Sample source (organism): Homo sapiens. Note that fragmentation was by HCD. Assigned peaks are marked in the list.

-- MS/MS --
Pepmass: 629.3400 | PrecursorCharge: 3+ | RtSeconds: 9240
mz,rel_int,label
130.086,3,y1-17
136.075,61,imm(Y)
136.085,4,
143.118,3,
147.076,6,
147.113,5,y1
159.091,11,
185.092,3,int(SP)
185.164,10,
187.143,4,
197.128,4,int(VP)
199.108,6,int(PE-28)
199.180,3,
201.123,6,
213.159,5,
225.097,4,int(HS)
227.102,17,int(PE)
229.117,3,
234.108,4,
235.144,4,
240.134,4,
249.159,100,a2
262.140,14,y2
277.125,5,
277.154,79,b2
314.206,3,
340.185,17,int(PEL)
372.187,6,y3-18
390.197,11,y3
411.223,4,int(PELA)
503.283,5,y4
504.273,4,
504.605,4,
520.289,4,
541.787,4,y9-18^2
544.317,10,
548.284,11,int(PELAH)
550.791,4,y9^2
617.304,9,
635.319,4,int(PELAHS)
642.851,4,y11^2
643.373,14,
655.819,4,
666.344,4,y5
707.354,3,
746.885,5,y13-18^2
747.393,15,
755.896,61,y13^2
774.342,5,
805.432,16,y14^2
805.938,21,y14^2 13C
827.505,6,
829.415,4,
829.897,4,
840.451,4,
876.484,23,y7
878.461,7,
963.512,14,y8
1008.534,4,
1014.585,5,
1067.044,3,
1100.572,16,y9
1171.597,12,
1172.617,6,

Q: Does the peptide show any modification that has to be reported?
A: No.

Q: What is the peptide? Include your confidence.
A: LYVPELAHSPLYIQDK
Estimated confidence: 99%
Next best: nothing close

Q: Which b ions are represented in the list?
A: b2.

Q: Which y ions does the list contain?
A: y1, y2, y3, y4, y5, y7, y8, y9, y11, y13 and y14.

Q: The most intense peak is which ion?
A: What appears at m/z 249.159 is a2, namely the first 2 residues (LY), charge 1+, minus CO.

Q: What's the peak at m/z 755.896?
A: It is y13^2 at m/z 755.896: the last 13 residues (PELAHSPLYIQDK), charge 2+.